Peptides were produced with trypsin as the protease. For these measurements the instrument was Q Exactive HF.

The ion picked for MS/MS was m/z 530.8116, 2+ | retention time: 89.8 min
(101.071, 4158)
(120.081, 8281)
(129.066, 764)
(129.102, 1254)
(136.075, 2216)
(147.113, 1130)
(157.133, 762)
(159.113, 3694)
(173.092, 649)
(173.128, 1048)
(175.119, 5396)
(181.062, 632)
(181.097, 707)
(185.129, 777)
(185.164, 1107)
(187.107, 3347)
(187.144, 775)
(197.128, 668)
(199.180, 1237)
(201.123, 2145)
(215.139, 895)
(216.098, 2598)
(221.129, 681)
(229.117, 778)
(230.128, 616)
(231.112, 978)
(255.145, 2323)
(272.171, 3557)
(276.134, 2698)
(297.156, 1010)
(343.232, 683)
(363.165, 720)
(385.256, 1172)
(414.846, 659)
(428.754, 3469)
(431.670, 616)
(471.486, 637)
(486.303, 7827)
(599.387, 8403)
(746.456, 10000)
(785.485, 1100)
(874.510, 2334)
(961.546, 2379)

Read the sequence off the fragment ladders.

Precursor m/z 530.8116 at 2+ works out to 1059.609 Da neutral mass.

Starting from water plus a proton (19.018), the y series reads from the C-terminus:
y1 175.119: +156.101 = R
y2 272.171: +97.052 = P
y3 385.256: +113.085 = L/I
y4 486.303: +101.047 = T
y5 599.387: +113.084 = L/I
y6 746.456: +147.069 = F
y7 874.510: +128.054 = Q
y8 961.546: +87.036 = S
Between the last y ion and the whole peptide (MH+): 99.07 = V

Matched to VSQFLTLPR, 1059.608 Da calc. The ladders do not distinguish L from I.

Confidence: 0.99
Ions assigned: 175.119 is y1 | 272.171 is y2 | 385.256 is y3 | 486.303 is y4 | 599.387 is y5 | 746.456 is y6 | 874.510 is y7 | 961.546 is y8 | 187.107 is b2 | 255.145 is y2-NH3 | 428.754 is y7-H2O++ | 297.156 is b3-H2O | 159.113 is a2 | 187.144 is internal-LT-CO | 197.128 is internal-LT-H2O | 215.139 is internal-LT | 216.098 is internal-SQ | 276.134 is internal-QF | 363.165 is internal-SQF | 101.071 is imm(Q) | 120.081 is imm(F)